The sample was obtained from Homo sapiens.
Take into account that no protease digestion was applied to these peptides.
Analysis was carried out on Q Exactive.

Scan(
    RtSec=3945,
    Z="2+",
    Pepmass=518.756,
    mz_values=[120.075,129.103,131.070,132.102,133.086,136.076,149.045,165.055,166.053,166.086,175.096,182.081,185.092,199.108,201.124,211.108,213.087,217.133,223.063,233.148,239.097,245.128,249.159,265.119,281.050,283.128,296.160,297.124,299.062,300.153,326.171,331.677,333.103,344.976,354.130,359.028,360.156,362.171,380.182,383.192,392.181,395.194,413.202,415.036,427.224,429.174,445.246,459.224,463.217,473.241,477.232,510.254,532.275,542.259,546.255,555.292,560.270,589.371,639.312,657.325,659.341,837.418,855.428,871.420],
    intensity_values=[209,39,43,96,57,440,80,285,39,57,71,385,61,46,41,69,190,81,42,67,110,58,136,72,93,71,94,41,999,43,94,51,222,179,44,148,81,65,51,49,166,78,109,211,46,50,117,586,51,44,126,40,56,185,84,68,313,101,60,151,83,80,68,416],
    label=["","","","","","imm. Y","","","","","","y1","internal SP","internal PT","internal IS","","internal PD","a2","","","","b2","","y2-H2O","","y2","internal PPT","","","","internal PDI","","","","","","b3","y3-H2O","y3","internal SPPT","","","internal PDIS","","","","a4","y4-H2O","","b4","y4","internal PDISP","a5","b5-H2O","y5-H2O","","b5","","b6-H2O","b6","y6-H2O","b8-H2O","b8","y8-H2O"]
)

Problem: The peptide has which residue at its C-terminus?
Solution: Tyrosine, i.e. Y.

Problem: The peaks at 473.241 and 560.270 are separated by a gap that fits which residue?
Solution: Gap: 87.029 | Match: serine (S) | Residue mass: 87.032

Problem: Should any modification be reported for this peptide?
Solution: No modification to report.

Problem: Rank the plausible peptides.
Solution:
1. FPDISPPTY, probability 99%

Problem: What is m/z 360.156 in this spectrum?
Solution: The ion at m/z 360.156 is b3, corresponding to the first 3 residues (FPD), charge 1+.

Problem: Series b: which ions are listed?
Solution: b2, b3, b4, b5, b6 and b8.

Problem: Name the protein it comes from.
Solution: Kynurenine--oxoglutarate transaminase 3 (KYAT3, Q6YP21), residues 72 to 80.